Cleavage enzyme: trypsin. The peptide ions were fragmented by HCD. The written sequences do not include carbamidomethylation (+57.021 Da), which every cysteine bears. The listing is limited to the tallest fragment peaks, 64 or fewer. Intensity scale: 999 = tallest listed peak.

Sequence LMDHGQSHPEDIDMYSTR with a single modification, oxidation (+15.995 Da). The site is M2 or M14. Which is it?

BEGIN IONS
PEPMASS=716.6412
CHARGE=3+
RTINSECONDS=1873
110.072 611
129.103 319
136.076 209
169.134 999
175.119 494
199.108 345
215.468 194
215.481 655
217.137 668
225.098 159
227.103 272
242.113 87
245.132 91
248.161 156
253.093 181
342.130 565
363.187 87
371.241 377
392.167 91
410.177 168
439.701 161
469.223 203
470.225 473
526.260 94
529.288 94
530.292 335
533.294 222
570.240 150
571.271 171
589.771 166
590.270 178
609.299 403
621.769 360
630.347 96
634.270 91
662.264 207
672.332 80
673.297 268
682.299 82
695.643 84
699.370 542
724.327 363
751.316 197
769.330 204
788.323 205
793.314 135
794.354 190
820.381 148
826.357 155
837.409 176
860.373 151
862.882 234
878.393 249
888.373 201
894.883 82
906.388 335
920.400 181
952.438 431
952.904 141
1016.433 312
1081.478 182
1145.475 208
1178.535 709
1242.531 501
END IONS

M14 carries the modification: LMDHGQSHPEDIDM[+15.9949]YSTR. On the basis of y10^2+ at 621.769, b8 at 906.388 and y10 at 1242.531, the site that fits is M14, not M2.

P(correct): 0.99
Annotation:
y10-64: 1178.535
a2: 217.137
immonium H: 110.072
internal PED: 342.130
y10: 1242.531
y1: 175.119
y8-64: 952.438
y5-64: 609.299
y6-64: 724.327
y10^2+: 621.769
b8: 906.388
y8: 1016.433
y5: 673.297
a8: 878.393
y15-64^2+: 862.882
immonium Y: 136.076
y9: 1145.475
y6: 788.323
b7: 769.330
b8-18: 888.373
b7-18: 751.316
y14-64^2+: 794.354
y9-64: 1081.478
y10-64^2+ iso1: 590.270
y7-64: 837.409
internal HGQS: 410.177
y10-64^2+: 589.771
y14^2+: 826.357
internal PEDID: 570.240
y4: 526.260
b2: 245.132
b6: 682.299
y15^2+: 894.883